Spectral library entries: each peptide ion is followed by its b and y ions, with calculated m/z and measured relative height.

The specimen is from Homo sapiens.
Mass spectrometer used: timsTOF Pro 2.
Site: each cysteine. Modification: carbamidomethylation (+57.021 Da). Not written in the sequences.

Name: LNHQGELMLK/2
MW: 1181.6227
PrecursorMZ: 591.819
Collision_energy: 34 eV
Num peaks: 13
260.197 72 y2
365.193 36 b3
493.252 74 b4
504.321 53 y4
550.273 5 b5
633.364 29 y5
679.316 60 b6
690.385 80 y6
792.400 100 b7
818.444 39 y7
923.440 31 b8
955.503 33 y8
1036.524 40 b9

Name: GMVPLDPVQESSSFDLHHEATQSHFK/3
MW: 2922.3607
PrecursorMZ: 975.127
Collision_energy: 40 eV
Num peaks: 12
288.138 93 b3
518.272 93 y4
542.762 66 y9(2+)
611.292 81 y10(2+)
667.834 79 y11(2+)
920.433 89 b17(2+)
929.429 100 y16(2+)
947.458 54 y8
1057.980 48 y18(2+)
1156.041 35 y20(2+)
1213.554 72 y21(2+)
1318.622 28 y23(2+)

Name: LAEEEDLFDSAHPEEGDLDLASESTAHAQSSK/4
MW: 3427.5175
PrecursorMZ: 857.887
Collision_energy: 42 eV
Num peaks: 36
314.171 27 b3
321.177 14 y3
364.688 41 y7(2+)
415.212 50 y8(2+)
443.214 37 b4
449.235 43 y4
520.273 34 y5
523.249 55 y10(2+)
566.765 44 y11(2+)
572.256 59 b5
602.284 89 y12(2+)
657.331 84 y6
658.826 24 y13(2+)
679.299 55 b12(2+)
687.283 40 b6
716.339 53 y14(2+)
728.369 38 y7
772.881 26 y15(2+)
829.416 49 y8
856.868 25 b15(2+)
858.905 47 y17(2+)
916.448 43 y9
942.892 45 b17(2+)
947.436 100 b8
999.434 31 b18(2+)
1036.474 46 y20(2+)
1045.491 24 y10
1056.948 32 b19(2+)
1062.463 35 b9
1105.004 21 y21(2+)
1132.523 51 y11
1184.038 63 y23(2+)
1203.560 62 y12
1241.552 52 y24(2+)
1315.086 64 y25(2+)
1316.644 21 y13

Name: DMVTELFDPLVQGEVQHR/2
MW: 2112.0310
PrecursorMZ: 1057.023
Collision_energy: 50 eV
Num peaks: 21
247.075 26 b2
312.178 36 y2
346.143 72 b3
440.236 36 y3
447.191 27 b4
539.305 33 y4
576.233 46 b5
668.347 50 y5
689.317 76 b6
725.369 72 y6
836.386 32 b7
853.427 100 y7
951.413 26 b8
952.496 38 y8
1048.466 23 b9
1065.580 15 y9
1161.550 15 b10
1162.633 99 y10
1260.618 24 b11
1277.660 18 y11
1424.728 41 y12

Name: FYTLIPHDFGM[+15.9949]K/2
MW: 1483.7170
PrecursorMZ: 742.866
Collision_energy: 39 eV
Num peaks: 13
311.139 36 b2
351.170 27 y3
412.187 12 b3
525.271 40 b4
613.265 17 y5
638.355 10 b5
735.408 33 b6
750.324 17 y6
847.377 100 y7
960.461 27 y8
1073.545 15 y9
1134.562 8 b9
1174.593 20 y10